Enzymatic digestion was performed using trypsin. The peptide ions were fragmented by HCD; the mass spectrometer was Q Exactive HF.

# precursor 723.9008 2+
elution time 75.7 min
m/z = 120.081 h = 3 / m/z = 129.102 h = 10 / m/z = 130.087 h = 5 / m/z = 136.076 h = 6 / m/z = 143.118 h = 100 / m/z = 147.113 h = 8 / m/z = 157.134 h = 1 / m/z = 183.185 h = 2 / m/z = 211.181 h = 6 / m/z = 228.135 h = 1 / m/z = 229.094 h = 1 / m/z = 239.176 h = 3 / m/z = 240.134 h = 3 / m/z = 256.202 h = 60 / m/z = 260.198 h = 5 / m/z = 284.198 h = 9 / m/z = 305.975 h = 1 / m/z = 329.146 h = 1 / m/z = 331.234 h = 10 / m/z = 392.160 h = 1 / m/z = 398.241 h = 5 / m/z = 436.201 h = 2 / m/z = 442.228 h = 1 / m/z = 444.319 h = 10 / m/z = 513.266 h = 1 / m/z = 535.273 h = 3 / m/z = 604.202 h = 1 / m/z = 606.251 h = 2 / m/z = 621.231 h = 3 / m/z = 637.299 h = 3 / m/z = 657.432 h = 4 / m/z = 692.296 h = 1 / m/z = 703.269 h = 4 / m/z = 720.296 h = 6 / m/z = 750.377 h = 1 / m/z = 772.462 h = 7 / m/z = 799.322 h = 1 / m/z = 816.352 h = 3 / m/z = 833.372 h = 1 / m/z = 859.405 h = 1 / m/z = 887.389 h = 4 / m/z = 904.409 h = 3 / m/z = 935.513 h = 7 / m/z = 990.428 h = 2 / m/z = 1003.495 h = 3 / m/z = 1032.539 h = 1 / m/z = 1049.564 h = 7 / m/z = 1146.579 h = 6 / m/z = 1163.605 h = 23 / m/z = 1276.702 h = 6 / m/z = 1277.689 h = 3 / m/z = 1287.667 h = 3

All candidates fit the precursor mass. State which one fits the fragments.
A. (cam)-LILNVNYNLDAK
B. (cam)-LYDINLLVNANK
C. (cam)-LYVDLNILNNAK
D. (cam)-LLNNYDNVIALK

Candidate D: (cam)-LLNNYDNVIALK.

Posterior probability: 85%
Explained peaks: 129.102 y1-H2O | 130.087 y1-NH3 | 136.076 immonium Y | 143.118 a1 | 147.113 y1 | 228.135 int. LN | 229.094 int. NN | 256.202 a2 | 260.198 y2 | 284.198 b2 | 329.146 int. DNV | 331.234 y3 | 392.160 int. NNY | 398.241 b3 | 442.228 int. DNVI | 444.319 y4 | 657.432 y6 | 772.462 y7 | 887.389 b7-NH3 | 904.409 b7 | 935.513 y8 | 1003.495 b8 | 1032.539 y9-NH3 | 1049.564 y9 | 1146.579 y10-NH3 | 1163.605 y10 | 1276.702 y11